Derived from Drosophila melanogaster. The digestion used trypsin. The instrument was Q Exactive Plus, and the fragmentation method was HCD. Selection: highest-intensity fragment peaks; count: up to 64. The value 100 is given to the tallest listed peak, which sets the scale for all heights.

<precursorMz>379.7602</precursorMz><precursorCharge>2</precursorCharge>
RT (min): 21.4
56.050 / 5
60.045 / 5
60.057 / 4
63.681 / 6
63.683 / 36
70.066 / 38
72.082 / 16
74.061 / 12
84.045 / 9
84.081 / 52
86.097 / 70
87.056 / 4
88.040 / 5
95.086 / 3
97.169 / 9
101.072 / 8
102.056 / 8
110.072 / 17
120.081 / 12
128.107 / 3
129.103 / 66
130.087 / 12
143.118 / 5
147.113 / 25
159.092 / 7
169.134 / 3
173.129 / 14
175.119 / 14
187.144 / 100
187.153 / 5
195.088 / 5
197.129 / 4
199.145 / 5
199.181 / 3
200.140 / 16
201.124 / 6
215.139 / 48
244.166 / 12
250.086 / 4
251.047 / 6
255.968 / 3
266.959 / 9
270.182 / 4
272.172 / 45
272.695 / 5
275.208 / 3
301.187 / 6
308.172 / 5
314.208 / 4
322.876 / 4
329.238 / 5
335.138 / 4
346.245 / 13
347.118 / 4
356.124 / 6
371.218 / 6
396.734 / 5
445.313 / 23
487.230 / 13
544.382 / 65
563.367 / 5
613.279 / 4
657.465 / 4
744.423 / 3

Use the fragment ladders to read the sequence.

Taking the precursor at m/z 379.7602 with its charge of 2+, we get a neutral mass of 757.506 Da.

Here is the y series, read from the C-terminus and starting from water plus a proton (19.018):
y1 147.113: +128.095 = K
y2 275.208: +128.095 = K
y3 346.245: +71.037 = A
y4 445.313: +99.068 = V
y5 544.382: +99.069 = V
y6 657.465: +113.083 = L/I
From the last y ion to the whole peptide (MH+): 101.05 = T

b ions in order from the N-terminus, measured from a proton (1.007):
b2 215.139: +214.132 = tentatively L/I + T, order unknown
b3 314.208: +99.069 = V

Record: peptide TLVVAKK, matched; mass 757.506 Da, calculated. Caveat: nothing in these steps tells L from I.

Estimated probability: 99%
Peak annotations:
187.14 → a2
86.10 → imm L/I
129.10 → y1-H2O
544.38 → y5
84.08 → imm K-NH3
215.14 → b2
147.11 → y1
445.31 → y4
72.08 → imm V
200.14 → int. AK
346.25 → y3
74.06 → a1
130.09 → y1-NH3
272.70 → y5 2+
199.15 → int. VV
329.24 → y6 2+
314.21 → b3
197.13 → b2-H2O
657.47 → y6
270.18 → int. VVA
275.21 → y2